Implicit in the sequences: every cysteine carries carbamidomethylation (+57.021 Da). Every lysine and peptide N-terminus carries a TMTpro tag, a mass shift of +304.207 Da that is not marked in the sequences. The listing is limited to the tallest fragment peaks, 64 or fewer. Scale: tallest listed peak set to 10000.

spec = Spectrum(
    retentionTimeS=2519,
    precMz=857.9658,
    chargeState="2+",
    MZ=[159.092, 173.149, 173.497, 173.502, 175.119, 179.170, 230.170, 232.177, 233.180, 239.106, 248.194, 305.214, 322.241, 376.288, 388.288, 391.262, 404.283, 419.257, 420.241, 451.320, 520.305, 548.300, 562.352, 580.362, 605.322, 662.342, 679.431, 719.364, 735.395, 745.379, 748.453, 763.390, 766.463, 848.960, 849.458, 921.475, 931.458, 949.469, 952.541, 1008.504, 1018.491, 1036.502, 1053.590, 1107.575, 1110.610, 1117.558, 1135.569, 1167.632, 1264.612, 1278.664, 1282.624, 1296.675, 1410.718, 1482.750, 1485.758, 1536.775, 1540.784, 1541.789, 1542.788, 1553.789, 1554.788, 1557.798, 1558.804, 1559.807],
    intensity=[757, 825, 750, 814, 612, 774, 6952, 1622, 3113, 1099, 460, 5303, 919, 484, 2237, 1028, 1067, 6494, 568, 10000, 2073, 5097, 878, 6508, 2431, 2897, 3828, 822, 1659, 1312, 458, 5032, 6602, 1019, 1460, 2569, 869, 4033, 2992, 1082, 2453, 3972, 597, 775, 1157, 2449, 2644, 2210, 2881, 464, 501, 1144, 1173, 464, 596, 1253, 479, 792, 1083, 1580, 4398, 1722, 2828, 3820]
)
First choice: NEGGTWSVEK
Match probability: 99%
Competing matches: n/a
PTMs: only the fixed ones; Elemental formula: C63[13C]14H121N15[15N]4O24; Calculated monoisotopic mass: 1713.9183 Da; Matched intensity: 69%; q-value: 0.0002; From protein: Methanethiol oxidase (Selenbp1, Q8VIF7); Neutral mass: 1713.917 Da; Stretches of unproven order: none
Explained peaks: 159.092 immonium W, 305.214 cleaved tag, 391.262 a1, 419.257 b1, 451.320 y1, 520.305 a2, 548.300 b2, 562.352 y2-H2O, 580.362 y2, 605.322 b3, 662.342 b4, 679.431 y3, 735.395 a5, 745.379 b5-H2O, 748.453 y4-H2O, 763.390 b5, 766.463 y4, 848.960 p-H2O^2+, 849.458 p-NH3^2+, 921.475 a6, 931.458 b6-H2O, 949.469 b6, 952.541 y5, 1008.504 a7, 1018.491 b7-H2O, 1036.502 b7, 1053.590 y6, 1107.575 a8, 1110.610 y7, 1117.558 b8-H2O, 1135.569 b8, 1167.632 y8, 1264.612 b9, 1278.664 y9-H2O, 1296.675 y9

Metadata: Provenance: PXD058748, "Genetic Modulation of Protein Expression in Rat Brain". The analysed material came from Rattus norvegicus. Sample conditions: material: whole brain. The digest was prepared with trypsin. Which instrument and fragmentation? Orbitrap Fusion and HCD.